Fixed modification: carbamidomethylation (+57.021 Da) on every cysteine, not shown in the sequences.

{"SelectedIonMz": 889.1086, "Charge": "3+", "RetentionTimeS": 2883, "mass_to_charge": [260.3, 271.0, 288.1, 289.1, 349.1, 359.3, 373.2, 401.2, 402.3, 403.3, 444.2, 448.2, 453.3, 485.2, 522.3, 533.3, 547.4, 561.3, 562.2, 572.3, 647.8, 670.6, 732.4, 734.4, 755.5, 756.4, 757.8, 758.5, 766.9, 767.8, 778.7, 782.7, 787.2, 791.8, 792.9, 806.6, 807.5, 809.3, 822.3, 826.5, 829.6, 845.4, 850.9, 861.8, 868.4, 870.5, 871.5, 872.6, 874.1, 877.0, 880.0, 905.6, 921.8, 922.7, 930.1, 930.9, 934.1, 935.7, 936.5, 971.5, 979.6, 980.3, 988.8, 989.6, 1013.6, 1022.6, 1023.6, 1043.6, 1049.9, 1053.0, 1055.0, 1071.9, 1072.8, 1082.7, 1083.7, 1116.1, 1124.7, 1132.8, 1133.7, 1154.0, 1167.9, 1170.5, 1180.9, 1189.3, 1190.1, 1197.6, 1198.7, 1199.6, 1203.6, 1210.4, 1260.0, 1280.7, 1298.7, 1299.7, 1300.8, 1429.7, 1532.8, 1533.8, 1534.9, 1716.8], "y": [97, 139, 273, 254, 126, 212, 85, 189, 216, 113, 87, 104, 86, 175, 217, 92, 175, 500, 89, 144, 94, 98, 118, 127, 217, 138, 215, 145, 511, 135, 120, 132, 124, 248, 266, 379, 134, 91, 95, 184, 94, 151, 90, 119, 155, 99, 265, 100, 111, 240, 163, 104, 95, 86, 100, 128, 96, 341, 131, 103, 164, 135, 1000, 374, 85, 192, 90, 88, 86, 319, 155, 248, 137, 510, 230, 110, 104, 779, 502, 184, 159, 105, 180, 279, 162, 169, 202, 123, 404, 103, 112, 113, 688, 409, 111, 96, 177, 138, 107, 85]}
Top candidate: GMVLCKPGSTTPHTDFEGQ[Deamidated]VYVLK
Estimated confidence: 40%
Could also be: GMVLCKPGSTTPHTDFEGQVYVLK at M+1, 10%; something unlisted, 50%
Precursor neutral mass: 2664.304 Da
Fragment assignments, taking the likeliest candidate:
260.3 → y2
359.3 → y3
522.3 → y4
1198.7 → y10
868.4 → y15++
988.8 → y18++
1053.0 → y19++
288.1 → b3
401.2 → b4
561.3 → b5
734.4 → b14++
791.8 → b15++
930.1 → b17++
1154.0 → b21++
1203.6 → b22++
732.4 → y6-H2O
1013.6 → b10-H2O
1132.8 → b11 or y20++
562.2 → b5 M+1
1199.6 → y10 M+1

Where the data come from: Source species: Cutibacterium granulosum DSM 20700. Cleaved with trypsin. Recorded with CID fragmentation (instrument: Orbitrap Fusion Lumos). MS2 resolution: low (0.5 m/z tolerance).